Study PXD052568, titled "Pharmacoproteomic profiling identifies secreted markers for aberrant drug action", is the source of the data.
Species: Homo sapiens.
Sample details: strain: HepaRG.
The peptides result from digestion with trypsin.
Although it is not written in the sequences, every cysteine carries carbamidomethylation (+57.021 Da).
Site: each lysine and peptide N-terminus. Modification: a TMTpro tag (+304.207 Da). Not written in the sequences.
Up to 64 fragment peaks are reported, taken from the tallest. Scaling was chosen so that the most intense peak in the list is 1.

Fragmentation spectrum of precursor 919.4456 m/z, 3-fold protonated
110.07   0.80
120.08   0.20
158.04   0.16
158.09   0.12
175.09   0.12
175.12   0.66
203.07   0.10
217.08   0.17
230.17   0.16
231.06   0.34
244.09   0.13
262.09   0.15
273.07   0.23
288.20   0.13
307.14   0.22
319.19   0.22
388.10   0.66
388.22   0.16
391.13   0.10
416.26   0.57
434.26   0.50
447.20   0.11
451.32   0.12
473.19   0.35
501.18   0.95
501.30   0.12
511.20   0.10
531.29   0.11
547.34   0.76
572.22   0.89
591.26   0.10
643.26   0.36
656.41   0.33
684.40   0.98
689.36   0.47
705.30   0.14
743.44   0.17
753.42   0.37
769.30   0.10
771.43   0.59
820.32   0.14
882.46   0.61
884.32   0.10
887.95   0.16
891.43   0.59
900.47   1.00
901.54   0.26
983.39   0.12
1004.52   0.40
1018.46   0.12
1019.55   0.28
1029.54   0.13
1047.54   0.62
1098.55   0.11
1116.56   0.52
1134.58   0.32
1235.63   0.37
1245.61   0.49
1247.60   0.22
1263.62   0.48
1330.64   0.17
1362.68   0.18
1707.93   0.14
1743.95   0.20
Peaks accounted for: 175.12: y1 +R | 288.20: y2 +I | 416.26: y3 +Q | 531.29: y4 +D | 689.36: y6 +AS | 891.43: y7 +W[Oxidation] | 1004.52: y8 +I | 1247.60: y10 +NE | 434.26: b1 +E | 547.34: b2 +L | 684.40: b3 +H | 771.43: b4 +S | 900.47: b5 +E | 1047.54: b6 +F | 1134.58: b7 +S | 1263.62: b8 +E | 1362.68: b9 +V | 158.09: y1-NH3 | 1330.64: y11-CH4SO | 753.42: b4-H2O | 882.46: b5-H2O | 1029.54: b6-H2O | 1116.56: b7-H2O | 1245.61: b8-H2O | 656.41: a3 | 743.44: a4 | 1019.55: a6 | 1235.63: a8 | 203.07: int(SD) | 217.08: int(SE) | 244.09: int(NE) | 262.09: int(M[Oxidation]N) | 391.13: int(M[Oxidation]NE) | 110.07: H immonium | 120.08: F immonium
Possible identities: {"ELHSEFSEVM[Oxidation]NEIW[Oxidation]ASDQIR": "strong, 90%"}
Modified residues: oxidation on M10 and oxidation on W14
Theoretical neutral mass: 2755.3084 Da
Intensity explained: 66%
Cleavages seen: 17 of 19
Protein match: Trifunctional enzyme subunit alpha, mitochondrial (HADHA, P40939)
Precursor neutral mass: 2755.315 Da
Stretches of unproven order: N11-E12, A15-S16